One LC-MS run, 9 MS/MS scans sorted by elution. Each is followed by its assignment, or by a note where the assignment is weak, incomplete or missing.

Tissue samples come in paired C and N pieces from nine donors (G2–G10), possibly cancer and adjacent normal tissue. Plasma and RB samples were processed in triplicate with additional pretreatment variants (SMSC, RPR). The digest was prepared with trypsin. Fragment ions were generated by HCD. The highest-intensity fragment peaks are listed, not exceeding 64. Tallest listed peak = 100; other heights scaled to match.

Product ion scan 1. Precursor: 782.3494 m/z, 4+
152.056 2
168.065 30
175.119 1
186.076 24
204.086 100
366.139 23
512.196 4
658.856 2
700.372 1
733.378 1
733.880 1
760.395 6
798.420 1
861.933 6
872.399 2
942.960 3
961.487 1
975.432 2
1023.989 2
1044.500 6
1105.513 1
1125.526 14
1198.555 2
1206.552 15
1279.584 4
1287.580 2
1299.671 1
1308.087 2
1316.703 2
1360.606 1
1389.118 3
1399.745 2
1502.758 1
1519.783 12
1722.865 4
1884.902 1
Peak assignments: [(168.065, "oxonium HexNAc-2H2O"), (175.119, "y(1)+"), (186.076, "oxonium HexNAc-H2O"), (204.086, "oxonium HexNAc"), (366.139, "oxonium HexHexNAc"), (512.196, "oxonium HexHexNAcFuc"), (658.856, "Y0++"), (760.395, "Y1++"), (798.420, "y(7)+"), (861.933, "Y2++"), (942.960, "Y3++"), (961.487, "y(8)+"), (1023.989, "Y4++"), (1316.703, "Y0+"), (1519.783, "Y1+"), (1722.865, "Y2+"), (1884.902, "Y3+")]
Call: KLN[Glycan:HexNAc5Hex4Fuc1]YTLSQGHR
Estimated confidence: fairly confident
Runners-up: none in contention
Modified residues: an N-glycan of composition HexNAc5Hex4Fuc1 on N3 | Precursor error: +0.9 ppm | Precursor neutral mass: 3125.368 Da

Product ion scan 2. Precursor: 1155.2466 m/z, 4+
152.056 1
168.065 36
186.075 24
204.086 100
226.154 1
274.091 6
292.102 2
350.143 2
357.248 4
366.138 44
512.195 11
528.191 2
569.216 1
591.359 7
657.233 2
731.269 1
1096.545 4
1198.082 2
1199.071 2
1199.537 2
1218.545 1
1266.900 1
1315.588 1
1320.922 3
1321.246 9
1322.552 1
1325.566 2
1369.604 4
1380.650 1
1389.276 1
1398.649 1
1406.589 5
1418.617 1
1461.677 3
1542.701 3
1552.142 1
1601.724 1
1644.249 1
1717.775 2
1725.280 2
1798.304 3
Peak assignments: nothing assigned
Call: unknown
Precursor neutral mass: 4616.957 Da

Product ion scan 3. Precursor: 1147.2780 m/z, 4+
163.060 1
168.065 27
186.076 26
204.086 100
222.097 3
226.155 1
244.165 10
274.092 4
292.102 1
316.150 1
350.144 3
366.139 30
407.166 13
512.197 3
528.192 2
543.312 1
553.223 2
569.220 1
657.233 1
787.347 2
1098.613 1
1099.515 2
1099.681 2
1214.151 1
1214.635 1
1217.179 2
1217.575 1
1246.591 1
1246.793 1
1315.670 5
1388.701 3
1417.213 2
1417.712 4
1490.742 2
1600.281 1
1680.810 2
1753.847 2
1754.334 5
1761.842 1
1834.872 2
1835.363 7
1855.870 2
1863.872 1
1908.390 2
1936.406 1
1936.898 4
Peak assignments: nothing assigned
Call: no reliable match
Precursor neutral mass: 4585.083 Da

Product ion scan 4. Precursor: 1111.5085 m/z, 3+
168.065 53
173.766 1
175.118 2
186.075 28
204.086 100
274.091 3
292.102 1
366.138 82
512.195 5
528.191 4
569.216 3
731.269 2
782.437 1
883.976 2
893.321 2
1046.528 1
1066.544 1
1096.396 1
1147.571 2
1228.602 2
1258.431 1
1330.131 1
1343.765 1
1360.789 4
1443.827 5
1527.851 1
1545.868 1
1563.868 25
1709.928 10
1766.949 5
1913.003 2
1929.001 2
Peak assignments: nothing assigned
Call: no reliable match
Precursor neutral mass: 3331.504 Da

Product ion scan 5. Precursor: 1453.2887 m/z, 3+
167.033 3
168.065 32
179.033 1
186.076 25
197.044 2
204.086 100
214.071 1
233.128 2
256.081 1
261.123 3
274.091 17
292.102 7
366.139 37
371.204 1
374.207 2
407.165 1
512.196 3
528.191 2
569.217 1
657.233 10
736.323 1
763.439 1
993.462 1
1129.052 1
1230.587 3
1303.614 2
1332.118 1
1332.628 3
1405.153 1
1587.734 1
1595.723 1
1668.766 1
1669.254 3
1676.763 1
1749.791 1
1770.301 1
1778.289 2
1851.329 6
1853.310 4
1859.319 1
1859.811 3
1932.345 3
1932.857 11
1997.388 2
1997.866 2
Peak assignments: nothing assigned
Call: none found
Precursor neutral mass: 4356.844 Da

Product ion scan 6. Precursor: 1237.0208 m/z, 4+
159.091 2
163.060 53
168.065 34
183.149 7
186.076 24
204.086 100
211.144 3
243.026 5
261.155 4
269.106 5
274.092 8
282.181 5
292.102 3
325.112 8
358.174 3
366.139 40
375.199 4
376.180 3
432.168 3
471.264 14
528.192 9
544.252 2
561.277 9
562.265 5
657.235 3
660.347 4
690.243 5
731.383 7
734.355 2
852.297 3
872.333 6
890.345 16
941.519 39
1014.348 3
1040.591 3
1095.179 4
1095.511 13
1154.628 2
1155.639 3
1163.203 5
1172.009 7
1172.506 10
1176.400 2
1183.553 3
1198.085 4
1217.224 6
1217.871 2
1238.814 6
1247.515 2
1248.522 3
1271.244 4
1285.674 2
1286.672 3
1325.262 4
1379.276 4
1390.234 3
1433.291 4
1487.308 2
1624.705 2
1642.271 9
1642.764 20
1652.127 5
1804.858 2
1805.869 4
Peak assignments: nothing assigned
Call: no confident match
Precursor neutral mass: 4944.054 Da

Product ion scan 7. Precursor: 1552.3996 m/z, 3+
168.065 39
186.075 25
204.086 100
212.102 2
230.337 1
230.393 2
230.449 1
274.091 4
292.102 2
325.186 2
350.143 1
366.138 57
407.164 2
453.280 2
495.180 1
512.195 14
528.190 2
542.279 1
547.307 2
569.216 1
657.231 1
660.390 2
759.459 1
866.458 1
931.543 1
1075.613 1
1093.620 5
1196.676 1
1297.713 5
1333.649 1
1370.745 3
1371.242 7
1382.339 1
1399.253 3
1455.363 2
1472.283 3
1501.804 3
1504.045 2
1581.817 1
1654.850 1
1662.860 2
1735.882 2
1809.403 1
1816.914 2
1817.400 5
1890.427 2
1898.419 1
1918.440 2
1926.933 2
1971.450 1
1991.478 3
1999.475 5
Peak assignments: [(168.065, "oxonium HexNAc-2H2O"), (186.075, "oxonium HexNAc-H2O"), (204.086, "oxonium HexNAc"), (212.102, "int PN"), (274.091, "oxonium NeuAc-H2O"), (292.102, "oxonium NeuAc"), (325.186, "int PNL"), (366.138, "oxonium HexHexNAc"), (453.280, "int PNLK"), (512.195, "oxonium HexHexNAcFuc"), (528.190, "oxonium Hex2HexNAc"), (542.279, "b(5)+"), (547.307, "y(5)+"), (657.231, "oxonium HexHexNAcNeuAc"), (660.390, "y(6)+"), (759.459, "y(7)+"), (866.458, "b(8)+"), (931.543, "y(9)+"), (1075.613, "b(10)-H2O+"), (1093.620, "b(10)+"), (1297.713, "Y1++"), (1370.745, "Y1+Fuc++"), (1371.242, "Y1+Fuc++ isotope"), (1399.253, "Y2++"), (1472.283, "Y2+Fuc++")]
Call: IIEGEPNLKVPGN[Glycan:HexNAc5Hex5Fuc1NeuAc1]VTAVLGETLK as its M+1 isotope
Estimated confidence: fairly confident
Runners-up: none in contention
Modified residues: an N-glycan of composition HexNAc5Hex5Fuc1NeuAc1 on N13 | Precursor neutral mass: 4654.177 Da (M+1 peak)

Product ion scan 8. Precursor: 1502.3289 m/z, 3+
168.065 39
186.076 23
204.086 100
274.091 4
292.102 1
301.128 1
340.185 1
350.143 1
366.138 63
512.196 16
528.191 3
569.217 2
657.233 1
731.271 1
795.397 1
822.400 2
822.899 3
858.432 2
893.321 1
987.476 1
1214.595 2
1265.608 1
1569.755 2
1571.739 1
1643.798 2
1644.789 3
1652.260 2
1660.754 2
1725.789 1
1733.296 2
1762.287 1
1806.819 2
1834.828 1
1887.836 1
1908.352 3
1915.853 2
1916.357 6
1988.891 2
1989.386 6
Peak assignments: nothing assigned
Call: unknown
Precursor neutral mass: 4503.965 Da

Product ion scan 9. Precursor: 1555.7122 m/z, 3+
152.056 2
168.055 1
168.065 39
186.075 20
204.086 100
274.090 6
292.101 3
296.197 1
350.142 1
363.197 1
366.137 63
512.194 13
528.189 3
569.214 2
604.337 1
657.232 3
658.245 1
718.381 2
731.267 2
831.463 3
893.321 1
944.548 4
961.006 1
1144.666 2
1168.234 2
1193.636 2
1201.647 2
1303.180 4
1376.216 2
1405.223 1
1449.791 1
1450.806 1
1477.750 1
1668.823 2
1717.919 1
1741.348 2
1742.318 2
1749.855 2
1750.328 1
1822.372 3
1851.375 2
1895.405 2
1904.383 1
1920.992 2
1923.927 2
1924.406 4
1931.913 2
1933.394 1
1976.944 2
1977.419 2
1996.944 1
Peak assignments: [(168.065, "oxonium HexNAc-2H2O"), (186.075, "oxonium HexNAc-H2O"), (204.086, "oxonium HexNAc"), (274.090, "oxonium NeuAc-H2O"), (292.101, "oxonium NeuAc"), (296.197, "b(3)-H2O+"), (363.197, "y(3)+"), (366.137, "oxonium HexHexNAc"), (512.194, "oxonium HexHexNAcFuc"), (528.189, "oxonium Hex2HexNAc"), (604.337, "y(5)+"), (657.232, "oxonium HexHexNAcNeuAc"), (718.381, "y(6)+"), (831.463, "y(7)+"), (944.548, "y(8)+"), (1144.666, "y(10)+"), (1201.647, "Y0++"), (1303.180, "Y1++"), (1376.216, "Y1+Fuc++"), (1449.791, "y(13)+"), (1450.806, "y(13)+ isotope"), (1477.750, "Y2+Fuc++"), (1717.919, "y(16)+")]
Call: LSLLEEPGN[Glycan:HexNAc5Hex5Fuc1NeuAc1]GTFTVILNQLTSR
Estimated confidence: fairly confident
Runners-up: none in contention
Modified residues: an N-glycan of composition HexNAc5Hex5Fuc1NeuAc1 on N9 | Precursor error: +3.3 ppm | Precursor neutral mass: 4664.115 Da